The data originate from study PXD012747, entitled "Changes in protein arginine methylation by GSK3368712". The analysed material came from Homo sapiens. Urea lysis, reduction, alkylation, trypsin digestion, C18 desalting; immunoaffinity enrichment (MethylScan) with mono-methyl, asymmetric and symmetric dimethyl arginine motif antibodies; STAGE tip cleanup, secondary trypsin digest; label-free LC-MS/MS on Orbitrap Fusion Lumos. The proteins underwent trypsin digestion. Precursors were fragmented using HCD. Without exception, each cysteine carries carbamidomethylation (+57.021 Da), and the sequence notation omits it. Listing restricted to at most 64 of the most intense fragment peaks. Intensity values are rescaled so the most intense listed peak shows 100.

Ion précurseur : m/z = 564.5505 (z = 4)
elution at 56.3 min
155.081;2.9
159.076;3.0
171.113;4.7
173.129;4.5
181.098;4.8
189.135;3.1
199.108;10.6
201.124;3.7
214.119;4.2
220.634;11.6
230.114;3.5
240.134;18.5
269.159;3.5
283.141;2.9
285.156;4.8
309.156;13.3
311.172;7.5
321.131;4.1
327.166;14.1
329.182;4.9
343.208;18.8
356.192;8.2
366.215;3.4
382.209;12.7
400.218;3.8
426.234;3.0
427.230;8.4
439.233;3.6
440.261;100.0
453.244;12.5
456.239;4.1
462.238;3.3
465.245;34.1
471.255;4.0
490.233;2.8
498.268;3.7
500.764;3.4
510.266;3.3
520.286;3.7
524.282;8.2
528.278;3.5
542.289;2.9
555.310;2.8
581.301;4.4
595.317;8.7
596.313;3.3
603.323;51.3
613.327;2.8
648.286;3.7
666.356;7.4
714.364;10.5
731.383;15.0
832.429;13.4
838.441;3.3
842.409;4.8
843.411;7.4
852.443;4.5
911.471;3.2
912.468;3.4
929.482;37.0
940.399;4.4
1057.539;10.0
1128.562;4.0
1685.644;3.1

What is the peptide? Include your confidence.
GTVAAAAAAATASIAGAPTQYPPGR[Methyl] (prob. 99%)

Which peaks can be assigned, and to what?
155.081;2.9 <internal PG>
159.076;3.0 <b2>
171.113;4.7 <internal VA>
173.129;4.5 <internal TV-CO>
181.098;4.8 <internal PT-H2O>
189.135;3.1 <y1>
199.108;10.6 <internal PT>
201.124;3.7 <internal TV>
214.119;4.2 <internal AAA>
220.634;11.6 <y4²⁺>
230.114;3.5 <internal TQ>
240.134;18.5 <b3-H2O>
269.159;3.5 <?>
283.141;2.9 <?>
285.156;4.8 <internal AAAA>
309.156;13.3 <internal PTQ-H2O>
311.172;7.5 <b4-H2O>
321.131;4.1 <?>
327.166;14.1 <internal PTQ>
329.182;4.9 <b4>
343.208;18.8 <y3>
356.192;8.2 <?>
366.215;3.4 <?>
382.209;12.7 <b5-H2O>
400.218;3.8 <b5>
426.234;3.0 <?>
427.230;8.4 <?>
439.233;3.6 <?>
440.261;100.0 <y4>
453.244;12.5 <b6-H2O>
456.239;4.1 <y8-H2O²⁺>
462.238;3.3 <?>
465.245;34.1 <y8²⁺>
471.255;4.0 <b6>
490.233;2.8 <?>
498.268;3.7 <?>
500.764;3.4 <y9²⁺>
510.266;3.3 <?>
520.286;3.7 <?>
524.282;8.2 <b7-H2O>
528.278;3.5 <?>
542.289;2.9 <b7>
555.310;2.8 <?>
581.301;4.4 <?>
595.317;8.7 <b8-H2O>
596.313;3.3 <?>
603.323;51.3 <y5>
613.327;2.8 <b8>
648.286;3.7 <?>
666.356;7.4 <b9-H2O>
714.364;10.5 <?>
731.383;15.0 <y6>
832.429;13.4 <y7>
838.441;3.3 <b11-H2O>
842.409;4.8 <?>
843.411;7.4 <?>
852.443;4.5 <?>
911.471;3.2 <y8-H2O>
912.468;3.4 <y8-H2O isotope>
929.482;37.0 <y8>
940.399;4.4 <?>
1057.539;10.0 <y10>
1128.562;4.0 <?>
1685.644;3.1 <?>

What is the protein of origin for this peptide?
Small nuclear ribonucleoprotein-associated proteins B and B' (SNRPB, P14678), residues 148 to 172.